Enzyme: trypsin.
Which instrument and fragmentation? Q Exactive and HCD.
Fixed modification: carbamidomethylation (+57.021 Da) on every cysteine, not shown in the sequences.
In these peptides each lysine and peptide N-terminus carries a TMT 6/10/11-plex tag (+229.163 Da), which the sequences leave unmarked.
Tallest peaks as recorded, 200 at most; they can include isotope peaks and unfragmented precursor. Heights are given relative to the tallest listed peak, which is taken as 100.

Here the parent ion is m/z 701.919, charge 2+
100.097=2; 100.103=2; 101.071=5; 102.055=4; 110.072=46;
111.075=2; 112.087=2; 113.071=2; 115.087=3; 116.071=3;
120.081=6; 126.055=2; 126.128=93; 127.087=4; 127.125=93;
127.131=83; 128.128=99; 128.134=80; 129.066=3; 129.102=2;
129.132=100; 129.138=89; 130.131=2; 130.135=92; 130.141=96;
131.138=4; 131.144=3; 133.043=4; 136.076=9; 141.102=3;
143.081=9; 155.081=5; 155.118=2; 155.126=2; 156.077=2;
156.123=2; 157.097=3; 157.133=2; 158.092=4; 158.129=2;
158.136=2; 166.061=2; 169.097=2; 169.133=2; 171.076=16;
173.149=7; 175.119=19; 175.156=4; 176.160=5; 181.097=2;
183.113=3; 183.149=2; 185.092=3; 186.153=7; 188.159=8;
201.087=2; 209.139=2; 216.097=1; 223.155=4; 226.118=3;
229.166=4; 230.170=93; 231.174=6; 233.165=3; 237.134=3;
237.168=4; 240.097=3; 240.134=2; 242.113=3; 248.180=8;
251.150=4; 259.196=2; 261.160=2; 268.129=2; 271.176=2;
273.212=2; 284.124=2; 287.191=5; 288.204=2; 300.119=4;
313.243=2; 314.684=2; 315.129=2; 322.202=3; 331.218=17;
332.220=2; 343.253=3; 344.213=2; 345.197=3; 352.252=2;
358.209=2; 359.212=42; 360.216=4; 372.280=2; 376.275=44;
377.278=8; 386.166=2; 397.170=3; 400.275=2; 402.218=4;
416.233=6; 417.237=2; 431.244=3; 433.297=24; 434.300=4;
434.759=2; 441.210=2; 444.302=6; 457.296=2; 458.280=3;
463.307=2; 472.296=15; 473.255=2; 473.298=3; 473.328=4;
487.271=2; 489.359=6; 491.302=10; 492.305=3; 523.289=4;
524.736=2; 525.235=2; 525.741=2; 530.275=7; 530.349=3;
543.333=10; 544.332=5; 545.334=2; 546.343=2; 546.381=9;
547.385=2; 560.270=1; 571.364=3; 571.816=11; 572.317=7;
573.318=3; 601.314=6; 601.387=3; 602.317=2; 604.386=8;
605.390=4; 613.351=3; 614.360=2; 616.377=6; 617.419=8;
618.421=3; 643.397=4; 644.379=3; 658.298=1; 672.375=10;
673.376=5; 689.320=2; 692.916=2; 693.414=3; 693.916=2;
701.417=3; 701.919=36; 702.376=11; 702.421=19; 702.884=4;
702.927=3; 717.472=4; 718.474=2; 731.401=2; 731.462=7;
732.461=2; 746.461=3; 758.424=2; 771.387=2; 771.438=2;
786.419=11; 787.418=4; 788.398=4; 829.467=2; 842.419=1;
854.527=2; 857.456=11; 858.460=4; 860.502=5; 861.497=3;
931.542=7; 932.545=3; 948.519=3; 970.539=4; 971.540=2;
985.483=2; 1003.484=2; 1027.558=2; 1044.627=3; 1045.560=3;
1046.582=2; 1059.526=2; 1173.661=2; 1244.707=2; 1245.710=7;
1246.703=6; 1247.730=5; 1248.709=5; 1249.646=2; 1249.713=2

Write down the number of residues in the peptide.
Length: 9 residues.

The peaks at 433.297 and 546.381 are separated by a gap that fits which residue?
Measured gap 113.084 versus residue mass 113.084: a match to leucine or isoleucine (L/I).

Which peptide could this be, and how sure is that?
EIAENALGK - almost certain, 99%

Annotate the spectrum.
376.28: y1
433.30: y2
546.38: y3
617.42: y4
731.46: y5
860.50: y6
931.54: y7
1044.63: y8
359.21: b1
472.30: b2
543.33: b3
672.38: b4
786.42: b5
857.46: b6
970.54: b7
1027.56: b8
331.22: a1
444.30: a2
644.38: a4
758.42: a5
692.92: p-H2O++
701.92: p++
315.13: int. AEN
386.17: int. AENA
102.06: imm E
230.17: whole tag
126.13: reporter ion
127.13: reporter ion
127.13: reporter ion
128.13: reporter ion
128.13: reporter ion
129.13: reporter ion
129.14: reporter ion
130.13: reporter ion
130.14: reporter ion
130.14: reporter ion
131.14: reporter ion
131.14: reporter ion
231.17: whole tag isotope
332.22: a1 isotope
360.22: b1 isotope
377.28: y1 isotope
434.30: y2 isotope
473.30: b2 isotope
544.33: b3 isotope
545.33: b3 2nd isotope
547.39: y3 isotope
618.42: y4 isotope
673.38: b4 isotope
702.42: p++ isotope
702.93: p++ 2nd isotope
732.46: y5 isotope
787.42: b5 isotope
858.46: b6 isotope
932.55: y7 isotope
971.54: b7 isotope

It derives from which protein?
Heterogeneous nuclear ribonucleoprotein H3 (HNRNPH3, P31942), residues 68 to 76.

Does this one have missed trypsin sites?
Zero missed sites.